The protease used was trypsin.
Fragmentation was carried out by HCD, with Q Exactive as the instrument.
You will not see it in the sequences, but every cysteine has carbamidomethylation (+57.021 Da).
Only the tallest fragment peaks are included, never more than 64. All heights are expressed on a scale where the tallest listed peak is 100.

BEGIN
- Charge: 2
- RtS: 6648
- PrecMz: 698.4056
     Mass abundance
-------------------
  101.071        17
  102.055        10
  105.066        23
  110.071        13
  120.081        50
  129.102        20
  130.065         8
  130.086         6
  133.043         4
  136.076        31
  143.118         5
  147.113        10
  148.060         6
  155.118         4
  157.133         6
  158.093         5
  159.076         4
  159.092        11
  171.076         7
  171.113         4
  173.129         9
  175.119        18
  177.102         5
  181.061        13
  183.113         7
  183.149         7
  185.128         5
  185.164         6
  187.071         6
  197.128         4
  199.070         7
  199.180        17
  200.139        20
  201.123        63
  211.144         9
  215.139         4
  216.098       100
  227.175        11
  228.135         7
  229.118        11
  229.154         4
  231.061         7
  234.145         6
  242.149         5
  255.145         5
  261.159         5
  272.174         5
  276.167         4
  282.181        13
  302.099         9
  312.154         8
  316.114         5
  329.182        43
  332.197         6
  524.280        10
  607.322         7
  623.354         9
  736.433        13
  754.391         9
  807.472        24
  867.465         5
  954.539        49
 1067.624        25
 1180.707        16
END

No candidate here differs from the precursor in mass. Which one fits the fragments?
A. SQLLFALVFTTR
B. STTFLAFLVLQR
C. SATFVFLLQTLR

A, i.e. SQLLFALVFTTR.

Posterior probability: 85%
Also possible: SQILFALVFTTR (10%)
Identified fragments (top candidate):
216.098 → b2
120.081 → imm F
954.539 → y8
329.182 → b3
1067.624 → y9
807.472 → y7
175.119 → y1
199.180 → internal LL-CO
101.071 → imm Q
1180.707 → y10
736.433 → y6
227.175 → internal LL
524.280 → y4
623.354 → y5
312.154 → b3-NH3
199.070 → b2-NH3
332.197 → internal LFA
157.133 → internal AL-CO
158.093 → y1-NH3
242.149 → internal QL
261.159 → internal LF
185.128 → internal AL
276.167 → y2